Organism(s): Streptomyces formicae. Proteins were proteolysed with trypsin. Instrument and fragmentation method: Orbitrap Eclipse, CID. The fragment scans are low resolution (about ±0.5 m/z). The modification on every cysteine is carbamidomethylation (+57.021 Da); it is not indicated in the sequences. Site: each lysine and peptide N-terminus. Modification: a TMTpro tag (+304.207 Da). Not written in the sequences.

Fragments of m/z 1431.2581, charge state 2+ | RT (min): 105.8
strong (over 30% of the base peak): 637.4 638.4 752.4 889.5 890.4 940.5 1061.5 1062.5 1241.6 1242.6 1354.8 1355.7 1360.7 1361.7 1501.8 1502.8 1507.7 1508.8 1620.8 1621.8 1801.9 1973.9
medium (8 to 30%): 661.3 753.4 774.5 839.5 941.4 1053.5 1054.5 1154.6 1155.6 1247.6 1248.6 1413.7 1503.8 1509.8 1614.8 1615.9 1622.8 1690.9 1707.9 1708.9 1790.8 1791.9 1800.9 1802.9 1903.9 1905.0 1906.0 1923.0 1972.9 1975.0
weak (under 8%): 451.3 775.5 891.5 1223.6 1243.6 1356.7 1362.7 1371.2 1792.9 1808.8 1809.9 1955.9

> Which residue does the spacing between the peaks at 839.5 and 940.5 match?
Observed 101.0, residue mass 101.0, matched to threonine (T).

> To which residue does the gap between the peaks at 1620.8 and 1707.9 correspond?
The spacing of 87.1 matches serine (S), whose residue mass is 87.0.

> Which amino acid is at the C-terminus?
That is lysine (K).

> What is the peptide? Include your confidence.
INEIDGDWLFLSTLTSDGEK
Est. probability: 99%

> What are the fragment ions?
451.3: y1
637.4: y3
752.4: y4
839.5: y5
940.5: y6
1053.5: y7
1154.6: y8
1241.6: y9
1354.8: y10
1501.8: y11
1614.8: y12
1800.9: y13
1972.9: y15
661.3: b3
774.5: b4
889.5: b5
1061.5: b7
1247.6: b8
1360.7: b9
1507.7: b10
1620.8: b11
1707.9: b12
1808.8: b13
1223.6: y9-18
1955.9: y15-17
1690.9: b12-17
1790.8: b13-18
1791.9: b13-17
1903.9: b14-18
1905.0: b14-17
638.4: y3 isotope
753.4: y4 isotope
775.5: b4 isotope
890.4: b5 isotope
941.4: y6 isotope
1054.5: y7 isotope
1062.5: b7 isotope
1155.6: y8 isotope
1242.6: y9 isotope
1248.6: b8 isotope
1355.7: y10 isotope
1361.7: b9 isotope
1502.8: y11 isotope
1792.9: b13-17 isotope
1809.9: b13 isotope
1906.0: b14-17 isotope

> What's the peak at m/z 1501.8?
The ion at m/z 1501.8 is y11, corresponding to the last 11 residues (FLSTLTSDGEK), charge 1+.